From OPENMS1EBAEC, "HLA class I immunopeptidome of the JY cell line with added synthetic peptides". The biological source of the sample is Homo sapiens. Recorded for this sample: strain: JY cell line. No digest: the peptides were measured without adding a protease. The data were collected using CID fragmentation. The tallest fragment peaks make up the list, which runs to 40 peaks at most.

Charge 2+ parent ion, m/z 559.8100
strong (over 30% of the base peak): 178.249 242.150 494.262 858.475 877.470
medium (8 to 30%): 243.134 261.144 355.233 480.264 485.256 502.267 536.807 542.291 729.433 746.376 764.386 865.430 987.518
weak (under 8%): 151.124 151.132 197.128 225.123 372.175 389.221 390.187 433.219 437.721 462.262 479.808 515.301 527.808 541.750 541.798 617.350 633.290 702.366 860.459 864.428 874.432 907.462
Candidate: IQIM[Oxidation]KVEEI - 99%
Formula: C49H87N11O16S; Calculated monoisotopic mass: 1117.6053 Da; Error: +0.1 ppm; Cleavages seen: 6 of 8; Source protein: Large ribosomal subunit protein eL20 (RPL18A, Q02543); Residues: 124-132; Order not shown by the fragments: I1-Q2, K5-V6
Explained peaks: 225.123 b2-NH3 | 242.150 b2 | 243.134 y2-H2O | 261.144 y2 | 355.233 b3 | 372.175 y3-H2O | 389.221 internal IM[Oxidation]K | 390.187 y3 | 485.256 b8-H2O++ | 494.262 b8++ | 502.267 b4 | 527.808 precursor-CH4SO++ | 617.350 y5 | 729.433 b6 | 746.376 y6-H2O | 764.386 y6 | 858.475 b7 | 877.470 y7 | 987.518 b8